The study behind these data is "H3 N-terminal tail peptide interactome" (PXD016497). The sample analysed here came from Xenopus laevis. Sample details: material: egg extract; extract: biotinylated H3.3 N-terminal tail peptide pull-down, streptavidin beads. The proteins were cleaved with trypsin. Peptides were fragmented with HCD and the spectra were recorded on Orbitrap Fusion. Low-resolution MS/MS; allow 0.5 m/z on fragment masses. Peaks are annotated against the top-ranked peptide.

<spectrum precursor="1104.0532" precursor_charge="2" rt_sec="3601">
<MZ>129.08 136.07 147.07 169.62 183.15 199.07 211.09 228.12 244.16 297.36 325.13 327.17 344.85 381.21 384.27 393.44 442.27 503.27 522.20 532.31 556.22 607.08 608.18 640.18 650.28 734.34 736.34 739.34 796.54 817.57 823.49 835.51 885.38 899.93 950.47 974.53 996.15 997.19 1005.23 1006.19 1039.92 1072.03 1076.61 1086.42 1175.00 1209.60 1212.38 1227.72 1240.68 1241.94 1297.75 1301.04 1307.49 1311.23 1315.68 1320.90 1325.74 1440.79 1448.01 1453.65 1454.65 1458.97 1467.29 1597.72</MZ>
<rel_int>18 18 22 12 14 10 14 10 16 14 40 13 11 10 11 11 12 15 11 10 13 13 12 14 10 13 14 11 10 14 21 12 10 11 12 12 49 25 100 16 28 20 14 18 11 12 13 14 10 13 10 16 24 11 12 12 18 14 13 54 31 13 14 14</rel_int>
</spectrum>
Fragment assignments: y1 +K = 147.07; y3 +FV = 393.44; y7 = 835.51; y8 +D = 950.47; y10 +YN = 1227.72; y12 +PE = 1453.65; y14 +GS = 1597.72; y16++ +NS = 899.93; y18++ +PL = 1005.23; b2 +VV = 199.07; y1-H2O = 129.08; y2-H2O = 228.12; y4-H2O = 503.27; y10-H2O = 1209.60; y18-H2O++ = 996.15; b7-NH3 = 650.28; b12-NH3 = 1240.68; a4 = 381.21; a9 = 823.49; y6 or b8-H2O = 736.34; imm. Y = 136.07; y12 13C = 1454.65
Possible peptides: {"VVPLNSGSPEYNDVQSQFVK": "confident, 99%"}
Elemental formula: C98H151N25O33; Error: +0.6 ppm; Matched intensity: 44%; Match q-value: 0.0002; Source protein: Protein mono-ADP-ribosyltransferase PARP14 (LOC108702883, A0A1L8ENP2); Residues: 1641-1660; Taxon: Xenopus laevis; Observed mass: 2206.092 Da; Order not shown by the fragments: P3-L4, N5-S6, G7-S8, P9-E10, Y11-N12, V14-Q17, F18-V19